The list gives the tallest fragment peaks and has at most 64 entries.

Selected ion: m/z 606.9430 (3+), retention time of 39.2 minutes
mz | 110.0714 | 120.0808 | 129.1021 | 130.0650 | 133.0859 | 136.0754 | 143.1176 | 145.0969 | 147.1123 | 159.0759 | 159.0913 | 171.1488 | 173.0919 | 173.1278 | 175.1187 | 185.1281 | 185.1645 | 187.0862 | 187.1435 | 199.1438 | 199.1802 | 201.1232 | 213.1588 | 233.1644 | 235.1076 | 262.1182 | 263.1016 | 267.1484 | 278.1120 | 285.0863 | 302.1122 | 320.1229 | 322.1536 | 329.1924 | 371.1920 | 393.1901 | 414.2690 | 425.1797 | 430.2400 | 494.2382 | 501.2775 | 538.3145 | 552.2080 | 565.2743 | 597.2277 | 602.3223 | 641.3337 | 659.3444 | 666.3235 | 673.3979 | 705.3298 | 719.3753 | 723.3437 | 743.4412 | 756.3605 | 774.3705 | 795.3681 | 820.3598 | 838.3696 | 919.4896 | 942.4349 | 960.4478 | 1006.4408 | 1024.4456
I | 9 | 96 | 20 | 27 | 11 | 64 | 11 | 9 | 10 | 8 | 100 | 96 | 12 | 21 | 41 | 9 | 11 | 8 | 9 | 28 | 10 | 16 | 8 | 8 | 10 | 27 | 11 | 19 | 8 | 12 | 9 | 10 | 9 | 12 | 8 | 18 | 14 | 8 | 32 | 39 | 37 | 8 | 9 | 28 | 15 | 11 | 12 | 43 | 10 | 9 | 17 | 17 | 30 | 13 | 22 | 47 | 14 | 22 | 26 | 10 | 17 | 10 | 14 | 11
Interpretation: VVGDFNYWDGTATAM[Oxidation]R
Match probability: 99%
Modified residues: oxidation on M15; Molecular formula: C80H115N21O26S; Monoisotopic mass: 1817.8043 Da; Precursor mass error: +1.6 ppm; Bonds covered: 11 of 15; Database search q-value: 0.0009; Measured neutral mass: 1817.807 Da; Residues whose order the peaks leave open: G3-D4, F5-Y7
Peak labels: 120.0808 immonium F, 136.0754 immonium Y, 145.0969 internal TA-CO, 159.0759 internal GT, 159.0913 immonium W, 171.1488 a2, 173.0919 internal TA, 175.1187 y1, 199.1438 b2, 235.1076 internal DF-CO, 262.1182 internal FN, 263.1016 internal DF, 278.1120 internal NY, 302.1122 internal WD, 320.1229 internal GDF, 322.1536 y2, 329.1924 y3-CH4SO, 371.1920 b4, 393.1901 y3, 425.1797 internal FNY, 430.2400 y4-CH4SO, 494.2382 y4, 501.2775 y5-CH4SO, 565.2743 y5, 602.3223 y6-CH4SO, 659.3444 y7-CH4SO, 666.3235 y6, 705.3298 y7-H2O, 723.3437 y7, 774.3705 y8-CH4SO, 795.3681 b7, 820.3598 y8-H2O, 838.3696 y8, 960.4478 y9-CH4SO, 1006.4408 y9-H2O, 1024.4456 y9

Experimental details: Experimental condition: organism: Homo sapiens; material: ancient dental calculus; protein fraction: insoluble (GuHCl). Digestion of the proteins employed trypsin.